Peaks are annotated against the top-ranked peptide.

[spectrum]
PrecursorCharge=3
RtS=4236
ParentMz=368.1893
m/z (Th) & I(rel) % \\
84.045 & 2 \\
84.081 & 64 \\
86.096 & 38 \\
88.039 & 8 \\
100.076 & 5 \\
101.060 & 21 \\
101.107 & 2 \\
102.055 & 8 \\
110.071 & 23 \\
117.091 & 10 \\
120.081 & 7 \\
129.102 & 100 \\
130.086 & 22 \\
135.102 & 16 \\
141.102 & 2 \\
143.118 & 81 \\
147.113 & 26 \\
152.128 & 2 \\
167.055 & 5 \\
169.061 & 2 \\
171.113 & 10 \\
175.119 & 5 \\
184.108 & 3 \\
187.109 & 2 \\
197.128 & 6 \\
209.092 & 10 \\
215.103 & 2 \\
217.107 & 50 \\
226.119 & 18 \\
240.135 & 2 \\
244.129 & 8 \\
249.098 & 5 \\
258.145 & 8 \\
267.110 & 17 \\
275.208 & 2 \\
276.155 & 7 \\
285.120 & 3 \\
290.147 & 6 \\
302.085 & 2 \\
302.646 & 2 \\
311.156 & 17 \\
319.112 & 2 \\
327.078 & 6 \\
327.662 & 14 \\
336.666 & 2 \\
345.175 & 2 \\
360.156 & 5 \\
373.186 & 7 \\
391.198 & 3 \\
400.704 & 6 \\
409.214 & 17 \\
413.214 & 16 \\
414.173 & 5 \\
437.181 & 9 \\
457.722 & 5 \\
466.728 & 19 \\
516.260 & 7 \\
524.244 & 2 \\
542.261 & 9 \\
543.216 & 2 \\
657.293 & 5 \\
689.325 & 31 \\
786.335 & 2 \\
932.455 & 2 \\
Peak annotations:
y1: 147.113
y2: 276.155
y3: 413.214
y4: 542.261
y5: 689.325
y6++: 409.214
y7: 932.455
y7++: 466.728
y8++: 516.260
b2: 171.113
y1-H2O: 129.102
y1-NH3: 130.086
y4-H2O: 524.244
y6-NH3++: 400.704
y7-H2O++: 457.722
a2: 143.118
a3: 258.145
internal DKF: 391.198
internal FEH: 414.173
internal FEHE: 543.216
immonium E-H2O: 84.045
immonium K-NH3: 84.081
immonium D: 88.039
immonium K: 101.107
immonium E: 102.055
immonium H: 110.071
immonium F: 120.081
Proposed peptides: {"AVDKFEHEK": "99%"}
Modifications: none
Share of listed intensity explained: 61%
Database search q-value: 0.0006
Protein match: RNA polymerase sigma factor RpoD (rpoD, P55993)
Protein positions: 472-480
Organism: Helicobacter pylori
Measured neutral mass: 1101.546 Da

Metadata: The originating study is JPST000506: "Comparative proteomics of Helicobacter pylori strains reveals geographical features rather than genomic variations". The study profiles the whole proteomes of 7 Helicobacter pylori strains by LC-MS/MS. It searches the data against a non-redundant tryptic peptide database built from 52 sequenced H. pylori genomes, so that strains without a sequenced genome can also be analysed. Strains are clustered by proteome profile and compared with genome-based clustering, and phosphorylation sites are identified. Proteolytic enzyme: trypsin.